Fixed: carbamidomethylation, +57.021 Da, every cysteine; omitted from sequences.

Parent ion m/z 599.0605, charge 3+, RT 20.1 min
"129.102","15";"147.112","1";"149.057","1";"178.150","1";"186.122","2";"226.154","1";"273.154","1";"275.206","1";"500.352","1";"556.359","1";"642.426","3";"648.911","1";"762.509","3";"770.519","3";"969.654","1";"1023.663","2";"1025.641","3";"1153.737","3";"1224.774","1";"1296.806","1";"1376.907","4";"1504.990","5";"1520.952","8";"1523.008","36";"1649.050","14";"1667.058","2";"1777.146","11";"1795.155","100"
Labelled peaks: 1795.16 is prec+, 1523.01 is y(14)+, 129.10 is y(1)-H2O+, 1649.05 is b(16)+, 1520.95 is b(15)+, 1504.99 is y(14)-H2O+, 1153.74 is b(11)+, 1025.64 is b(10)+, 642.43 is y(6)+, 770.52 is y(7)+, 273.15 is b(3)+, 147.11 is y(1)+, 500.35 is y(4)+, 275.21 is y(2)+, 1224.77 is b(12)+, 969.65 is y(9)+
Potential peptides:
1) SGKPKVTKAKKAAPKKK [0.98]
Elemental formula: C81H151N25O20; Calculated mass: 1794.1567 Da; Explained intensity: 86%; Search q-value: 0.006; Observed mass: 1794.160 Da; Order not fixed by the main ion series: S1-K3, P4-K8, A9-K10, P14-K15

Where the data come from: The study looks for mycobacterial peptides presented by HLA molecules on THP-1 macrophages infected with BCG, to find new tuberculosis vaccine antigens. HLA class I (W6/32) peptides were eluted from infected cells under several conditions (live or heat-killed BCG, with or without IFN-gamma plus anti-IL10, harvested at 1 or 7 days). Each sample was split into two HPLC fraction pools. PMA-differentiated THP-1 cells infected with BCG-GFP; lysis, immunoprecipitation with W6/32 (HLA class I), acid elution, RP-HPLC cleanup into two pooled fractions (odd/even); nanoLC-MS/MS on Orbitrap Fusion Lumos, HCD, searched with no enzyme specificity. Sample conditions: organism: Homo sapiens infected with Mycobacterium bovis BCG; strain: THP-1; material: macrophage-like cells (PMA-differentiated); treatment: infection with BCG-GFP; extract: HLA class I-bound peptides (W6/32 immunoprecipitation); fraction: pooled odd HPLC fractions. A protease was not used on the sample before the peptides were measured. The experiment used Orbitrap Fusion Lumos as its mass spectrometer.